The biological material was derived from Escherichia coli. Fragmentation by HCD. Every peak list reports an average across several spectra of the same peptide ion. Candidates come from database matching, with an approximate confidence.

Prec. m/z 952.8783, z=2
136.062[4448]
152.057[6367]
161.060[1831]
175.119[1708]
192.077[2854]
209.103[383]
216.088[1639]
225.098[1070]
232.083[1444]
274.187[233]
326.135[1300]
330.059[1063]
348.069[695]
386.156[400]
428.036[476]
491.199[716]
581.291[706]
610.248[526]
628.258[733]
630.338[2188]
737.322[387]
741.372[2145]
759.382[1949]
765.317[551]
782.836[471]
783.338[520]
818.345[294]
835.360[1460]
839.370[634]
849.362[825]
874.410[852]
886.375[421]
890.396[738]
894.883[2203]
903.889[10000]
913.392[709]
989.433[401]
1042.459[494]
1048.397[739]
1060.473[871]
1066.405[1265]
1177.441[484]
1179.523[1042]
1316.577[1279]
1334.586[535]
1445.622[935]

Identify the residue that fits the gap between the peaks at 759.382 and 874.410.
The gap equals 115.028 and corresponds to aspartate (D), which has a residue mass of 115.027.

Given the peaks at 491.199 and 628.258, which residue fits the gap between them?
A residue mass of 137.059, that of histidine (H), matches the observed gap of 137.059.

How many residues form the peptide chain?
Number of residues: 15.

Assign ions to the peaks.
y1 (175.119), y2 (274.187), y5 (630.338), y6 (759.382), y7 (874.410), y8 (989.433), y9 (1060.473), b2 (225.098), b4 (491.199), b5 (628.258), y6-H2O (741.372), y9-H2O (1042.459), b5-H2O (610.248), p-H3PO4 2+ (903.889)

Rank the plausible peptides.
1. HSHEHH[+79.9663]ADDEPC[+57.0215]VVR (confidence 99%)